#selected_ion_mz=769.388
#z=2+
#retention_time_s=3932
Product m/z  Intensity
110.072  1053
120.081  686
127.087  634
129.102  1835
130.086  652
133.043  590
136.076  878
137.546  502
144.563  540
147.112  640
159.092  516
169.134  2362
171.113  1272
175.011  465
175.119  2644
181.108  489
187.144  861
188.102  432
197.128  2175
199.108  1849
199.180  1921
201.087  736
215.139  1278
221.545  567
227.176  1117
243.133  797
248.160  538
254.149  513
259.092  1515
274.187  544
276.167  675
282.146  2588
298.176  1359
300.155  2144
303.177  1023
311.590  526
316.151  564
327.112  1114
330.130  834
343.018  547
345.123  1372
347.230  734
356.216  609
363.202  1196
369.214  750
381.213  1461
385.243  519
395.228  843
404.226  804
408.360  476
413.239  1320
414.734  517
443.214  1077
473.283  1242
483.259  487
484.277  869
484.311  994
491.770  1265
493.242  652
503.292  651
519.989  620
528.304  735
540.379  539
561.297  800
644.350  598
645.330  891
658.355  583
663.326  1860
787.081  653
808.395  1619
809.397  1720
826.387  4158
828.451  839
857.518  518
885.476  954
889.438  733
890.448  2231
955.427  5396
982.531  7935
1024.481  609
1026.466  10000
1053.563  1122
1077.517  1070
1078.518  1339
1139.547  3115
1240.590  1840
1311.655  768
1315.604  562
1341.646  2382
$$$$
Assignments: immonium C(cam) (133.04), immonium Y (136.08), a2 (169.13), y1 (175.12), b2 (197.13), y2 (276.17), int(PTT-H2O) (282.15), b3 (298.18), int(PTT) (300.16), b4-H2O (381.21), y3 (404.23), int(PTTL) (413.24), int(PTTLA) (484.28), y4 (503.29), y5 (663.33), y6 (826.39), y7 (955.43), y8 (1026.47), y9 (1139.55), y10 (1240.59), y11 (1341.65)
Possible peptides:
#1 VPTTLAEYC(+57.02)VQTR, probability 99%
Formula: C66H108N18O22S; Calculated mass: 1536.7606 Da; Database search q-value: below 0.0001; Source protein: E2 ubiquitin-conjugating enzyme (UBE2R2, E6ZG19)

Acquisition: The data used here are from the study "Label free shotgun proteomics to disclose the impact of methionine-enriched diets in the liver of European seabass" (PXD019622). Sample: Dicentrarchus labrax. Sample details: material: liver; time: 85 days of feeding. Proteins were cut into peptides with trypsin. Run on Q Exactive.